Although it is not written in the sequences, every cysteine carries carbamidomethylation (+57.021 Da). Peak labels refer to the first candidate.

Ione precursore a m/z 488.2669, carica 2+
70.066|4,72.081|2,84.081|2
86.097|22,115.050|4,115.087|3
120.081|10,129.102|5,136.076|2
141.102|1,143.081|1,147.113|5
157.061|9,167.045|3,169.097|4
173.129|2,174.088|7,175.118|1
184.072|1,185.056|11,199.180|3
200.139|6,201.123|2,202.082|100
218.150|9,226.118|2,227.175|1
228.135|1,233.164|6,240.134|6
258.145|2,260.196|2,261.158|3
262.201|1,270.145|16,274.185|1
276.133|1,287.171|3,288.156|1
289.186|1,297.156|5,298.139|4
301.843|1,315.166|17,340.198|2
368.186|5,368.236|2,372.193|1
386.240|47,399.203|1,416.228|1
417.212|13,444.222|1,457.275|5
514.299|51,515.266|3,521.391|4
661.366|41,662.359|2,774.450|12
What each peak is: 147.11 is y(1) +K | 218.15 is y(2) +A | 289.19 is y(3) +A | 386.24 is y(4) +P | 457.28 is y(5) +A | 514.30 is y(6) +G | 661.37 is y(7) +F | 774.45 is y(8) +L | 202.08 is b(2) +SN | 315.17 is b(3) +L | 129.10 is y(1)-H2O | 200.14 is y(2)-H2O | 201.12 is y(2)-NH3 | 184.07 is b(2)-H2O | 185.06 is b(2)-NH3 | 297.16 is b(3)-H2O | 298.14 is b(3)-NH3 | 444.22 is b(4)-H2O | 174.09 is a(2) | 287.17 is a(3) | 115.09 is int. AA-CO | 141.10 is int. AP-CO | 143.08 is int. AA | 169.10 is int. AP | 226.12 is int. GAP | 228.14 is int. NL | 233.16 is int. LF-CO | 240.13 is int. APA | 261.16 is int. LF | 276.13 is int. FGA | 70.07 is imm. P | 84.08 is imm. K-NH3 | 86.10 is imm. L/I | 120.08 is imm. F
Possible identities:
1. SNLFGAPAAK (secure, 99%)
Precursor mass error: +0.7 ppm
Backbone bonds with an ion: 8 of 9
Protein match: RanBD1 domain-containing protein (SMACR_06564, A0A8S8ZUH4)
Position in protein: 636-645
Species: Sordaria macrospora
Peptide ends: one end was not made by the enzyme
Stretches of unproven order: S1-N2

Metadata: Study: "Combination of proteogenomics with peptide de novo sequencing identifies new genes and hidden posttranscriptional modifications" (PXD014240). The analysed material came from Sordaria macrospora. Experimental condition: strain: R19027 (wild type); genotype: wild type; genome: PRJNA391581; material: mycelium; time: 7 days; medium: BMM liquid medium; method: trypsin digestion, pH 8. enzyme=trypsin.